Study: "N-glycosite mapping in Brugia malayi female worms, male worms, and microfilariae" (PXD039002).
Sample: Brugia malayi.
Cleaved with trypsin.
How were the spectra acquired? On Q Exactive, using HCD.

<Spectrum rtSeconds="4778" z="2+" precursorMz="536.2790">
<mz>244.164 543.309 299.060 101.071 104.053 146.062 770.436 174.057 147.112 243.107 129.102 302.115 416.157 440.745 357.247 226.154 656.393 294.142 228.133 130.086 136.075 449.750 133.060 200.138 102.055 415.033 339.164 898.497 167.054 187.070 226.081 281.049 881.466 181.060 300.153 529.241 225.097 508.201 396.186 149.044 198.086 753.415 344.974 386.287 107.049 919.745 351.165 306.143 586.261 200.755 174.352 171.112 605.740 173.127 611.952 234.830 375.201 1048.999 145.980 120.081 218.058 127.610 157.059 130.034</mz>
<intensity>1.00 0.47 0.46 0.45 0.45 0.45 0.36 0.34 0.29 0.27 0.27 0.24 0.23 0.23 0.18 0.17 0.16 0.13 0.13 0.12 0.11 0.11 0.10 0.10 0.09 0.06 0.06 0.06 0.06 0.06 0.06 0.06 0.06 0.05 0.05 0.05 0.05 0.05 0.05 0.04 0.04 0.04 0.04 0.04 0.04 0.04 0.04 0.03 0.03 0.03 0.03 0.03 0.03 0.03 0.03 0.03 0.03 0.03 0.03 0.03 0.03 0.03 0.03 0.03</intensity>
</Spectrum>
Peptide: [Acetyl]-MQNLGELPK
Probability: 99%
Mods: acetylation on the N-terminus
Monoisotopic mass: 1070.5430 Da
Intensity explained: 77%
Bond coverage: 8 of 8
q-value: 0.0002
Source protein: UMP-CMP kinase (Bm3965, A0A7I4KHF0)
Position in protein: 1-9
Observed mass: 1070.543 Da
Order taken from the database: none
Labelled peaks: 101.07: immonium Q, 102.06: immonium E, 104.05: immonium M, 129.10: y1-H2O, 130.09: y1-NH3, 146.06: a1, 147.11: y1, 171.11: int LG, 174.06: b1, 187.07: int GE, 200.14: int NL-CO, 226.15: y2-H2O, 228.13: int NL, 243.11: int QN, 244.16: y2, 300.15: int LGE, 302.12: b2, 357.25: y3, 416.16: b3, 440.75: y8-H2O++, 449.75: y8++, 529.24: b4, 543.31: y5, 586.26: b5, 656.39: y6, 753.42: y7-NH3, 770.44: y7, 881.47: y8-NH3, 898.50: y8